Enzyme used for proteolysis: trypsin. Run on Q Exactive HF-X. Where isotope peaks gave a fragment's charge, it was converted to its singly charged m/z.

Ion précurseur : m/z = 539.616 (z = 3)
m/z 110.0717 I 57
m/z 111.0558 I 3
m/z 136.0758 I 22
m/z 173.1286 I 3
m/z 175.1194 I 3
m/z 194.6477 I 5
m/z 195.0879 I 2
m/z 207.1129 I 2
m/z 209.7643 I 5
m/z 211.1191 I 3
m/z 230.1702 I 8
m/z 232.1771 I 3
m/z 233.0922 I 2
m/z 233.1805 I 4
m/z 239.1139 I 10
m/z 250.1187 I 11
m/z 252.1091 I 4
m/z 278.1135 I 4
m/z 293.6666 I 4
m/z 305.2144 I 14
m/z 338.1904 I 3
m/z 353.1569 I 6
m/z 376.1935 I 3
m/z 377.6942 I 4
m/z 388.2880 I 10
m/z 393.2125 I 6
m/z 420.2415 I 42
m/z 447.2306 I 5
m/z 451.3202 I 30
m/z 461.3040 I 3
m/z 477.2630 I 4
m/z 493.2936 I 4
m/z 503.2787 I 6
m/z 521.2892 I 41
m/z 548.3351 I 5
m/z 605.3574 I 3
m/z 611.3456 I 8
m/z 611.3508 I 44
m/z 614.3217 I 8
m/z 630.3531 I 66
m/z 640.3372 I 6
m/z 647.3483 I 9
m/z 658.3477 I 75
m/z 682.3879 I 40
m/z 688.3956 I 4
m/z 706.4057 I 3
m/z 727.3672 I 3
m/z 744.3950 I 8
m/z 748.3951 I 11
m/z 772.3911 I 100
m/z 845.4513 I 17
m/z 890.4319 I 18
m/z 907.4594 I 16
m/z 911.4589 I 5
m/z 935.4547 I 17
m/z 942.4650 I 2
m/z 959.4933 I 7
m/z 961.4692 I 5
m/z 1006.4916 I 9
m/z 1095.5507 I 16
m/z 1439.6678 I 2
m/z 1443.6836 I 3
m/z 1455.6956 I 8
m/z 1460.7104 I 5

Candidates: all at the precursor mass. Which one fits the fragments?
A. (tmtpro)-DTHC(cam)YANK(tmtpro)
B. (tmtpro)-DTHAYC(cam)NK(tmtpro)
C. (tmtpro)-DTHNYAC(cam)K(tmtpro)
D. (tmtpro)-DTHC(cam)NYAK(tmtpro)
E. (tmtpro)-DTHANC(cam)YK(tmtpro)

C, peptide (tmtpro)-DTHNYAC(cam)K(tmtpro).

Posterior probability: 99%
What each peak is: imm H = 110.07, imm Y = 136.08, TH-28 internal = 211.12, TH internal = 239.11, NY-28 internal = 250.12, HN internal = 252.11, NY internal = 278.11, intact tag = 305.21, THN internal = 353.16, b4-18^2 = 377.69, b1 = 420.24, y1 = 451.32, a2 = 493.29, b2-18 = 503.28, b2 = 521.29, y2 = 611.35, a3 = 630.35, b3-18 = 640.34, b3 = 658.35, y3 = 682.39, a4 = 744.40, b4 = 772.39, y4 = 845.45, a5 = 907.46, b5 = 935.45, y5-17 = 942.47, y5 = 959.49, b6 = 1006.49